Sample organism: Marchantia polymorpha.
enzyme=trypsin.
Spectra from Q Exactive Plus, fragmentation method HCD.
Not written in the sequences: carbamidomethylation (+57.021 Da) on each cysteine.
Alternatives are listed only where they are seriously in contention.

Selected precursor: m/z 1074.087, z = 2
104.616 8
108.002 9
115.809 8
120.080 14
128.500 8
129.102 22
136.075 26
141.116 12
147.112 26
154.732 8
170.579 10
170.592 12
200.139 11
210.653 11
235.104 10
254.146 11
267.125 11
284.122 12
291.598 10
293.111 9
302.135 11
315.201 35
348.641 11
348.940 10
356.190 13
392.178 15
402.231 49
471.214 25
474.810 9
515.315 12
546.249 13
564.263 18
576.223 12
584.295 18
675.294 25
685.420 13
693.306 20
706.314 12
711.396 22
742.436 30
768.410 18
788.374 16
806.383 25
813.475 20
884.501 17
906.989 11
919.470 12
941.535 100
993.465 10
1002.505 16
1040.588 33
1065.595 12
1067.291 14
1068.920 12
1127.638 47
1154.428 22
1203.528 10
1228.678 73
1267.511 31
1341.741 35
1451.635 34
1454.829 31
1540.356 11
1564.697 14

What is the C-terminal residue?
K, lysine.

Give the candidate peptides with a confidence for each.
ETAYEVLLTSVGAAGGLISPAK (99%)

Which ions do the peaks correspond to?
129.102 = y1-H2O | 136.075 = imm. Y | 147.112 = y1 | 200.139 = y2-H2O | 235.104 = int. AY | 284.122 = b3-H2O | 293.111 = int. YE | 302.135 = b3 | 315.201 = y3 | 392.178 = int. YEV | 402.231 = y4 | 515.315 = y5 | 576.223 = b5-H2O | 675.294 = b6-H2O | 685.420 = y7 | 693.306 = b6 | 742.436 = y8 | 788.374 = b7-H2O | 806.383 = b7 | 813.475 = y9 | 884.501 = y10 | 919.470 = b8 | 941.535 = y11 | 1002.505 = b9-H2O | 1040.588 = y12 | 1127.638 = y13 | 1228.678 = y14 | 1454.829 = y16

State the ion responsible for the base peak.
The ion observed at m/z 941.535 is y11. It represents the last 11 residues (GAAGGLISPAK), charge 1+.